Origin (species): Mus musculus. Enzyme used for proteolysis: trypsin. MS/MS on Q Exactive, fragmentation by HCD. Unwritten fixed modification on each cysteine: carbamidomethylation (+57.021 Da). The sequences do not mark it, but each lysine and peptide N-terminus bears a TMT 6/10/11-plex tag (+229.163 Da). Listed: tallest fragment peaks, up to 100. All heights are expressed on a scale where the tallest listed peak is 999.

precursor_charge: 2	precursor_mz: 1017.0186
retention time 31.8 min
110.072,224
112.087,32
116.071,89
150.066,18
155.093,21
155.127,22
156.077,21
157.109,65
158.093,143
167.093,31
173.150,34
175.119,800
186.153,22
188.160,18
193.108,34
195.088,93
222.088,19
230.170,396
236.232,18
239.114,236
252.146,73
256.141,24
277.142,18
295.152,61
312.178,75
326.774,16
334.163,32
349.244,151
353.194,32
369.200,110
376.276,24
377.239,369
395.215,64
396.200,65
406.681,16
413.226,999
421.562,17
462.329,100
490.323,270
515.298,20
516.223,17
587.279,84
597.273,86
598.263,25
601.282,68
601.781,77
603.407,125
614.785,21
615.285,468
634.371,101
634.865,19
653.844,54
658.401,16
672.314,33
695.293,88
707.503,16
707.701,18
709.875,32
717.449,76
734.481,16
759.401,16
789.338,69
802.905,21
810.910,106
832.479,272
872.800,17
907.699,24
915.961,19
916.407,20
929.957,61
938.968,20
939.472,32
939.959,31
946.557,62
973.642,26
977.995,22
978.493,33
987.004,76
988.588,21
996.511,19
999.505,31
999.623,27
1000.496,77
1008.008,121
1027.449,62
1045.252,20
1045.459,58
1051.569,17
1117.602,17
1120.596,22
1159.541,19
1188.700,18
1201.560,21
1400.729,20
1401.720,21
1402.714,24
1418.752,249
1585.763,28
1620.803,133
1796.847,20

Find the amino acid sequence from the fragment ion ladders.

The precursor sits at m/z 1017.0186 with charge 2+, so the neutral mass is 2032.023 Da.

y ladder from the C-terminus, baseline water + proton = 19.018:
y1 175.119: +156.101 = R
y2 312.178: +137.059 = H
y3 413.226: +101.048 = T
y5 615.285: +202.059 = a gap that fits A + M, or D + S (order open)
y ion 916.407: +301.122 = a gap that fits D + W (order open)
y ion 1045.459: +129.052 = E
y ion 1201.560: +156.101 = R
Final y -> MH+: 831.47 = an unresolved gap

Starting from a proton (1.007), the b series reads from the N-terminus:
b1 377.239: +376.232 = F with the terminal +229.16
b2 490.323: +113.084 = L/I
b3 603.407: +113.084 = L/I
b4 717.449: +114.042 = N
b5 832.479: +115.030 = D
b6 988.588: +156.109 = R
b ion 1418.752: +430.164 = an unresolved gap
b ion 1620.803: +202.051 = a gap that fits D + S (order open)
(MH+ - H2O) less the final b ion: 394.22 = an unresolved gap

Partial sequence: FLLNDRE[gap 301.122][gap 202.051]THR. I and L are not distinguished.

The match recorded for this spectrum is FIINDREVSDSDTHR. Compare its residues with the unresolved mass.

301.122 = VSD (calculated 301.127)
202.051 = SD (calculated 202.059)
Whole peptide: calculated 2032.018 Da, measured 2032.023.

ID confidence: 0.99
Annotated peaks: 110.07 [H immonium], 112.09 [R-NH3 immonium], 157.11 [y1-H2O], 158.09 [y1-NH3], 175.12 [y1], 230.17 [intact tag], 239.11 [TH internal], 295.15 [y2-NH3], 312.18 [y2], 349.24 [a1], 377.24 [b1], 395.22 [y3-H2O], 396.20 [y3-NH3], 413.23 [y3], 462.33 [a2], 490.32 [b2], 597.27 [y5-H2O], 598.26 [y5-NH3], 601.28 [y10++], 601.78 [y10++ isotope], 603.41 [b3], 615.29 [y5], 709.88 [b10++], 717.45 [b4], 810.91 [b12++], 832.48 [b5], 916.41 [y8], 929.96 [b14++], 988.59 [b6], 1008.01 [precursor-H2O++], 1027.45 [y9-H2O], 1045.46 [y9], 1201.56 [y10], 1400.73 [b10-H2O], 1401.72 [b10-NH3], 1402.71 [b10-NH3 isotope], 1418.75 [b10], 1620.80 [b12]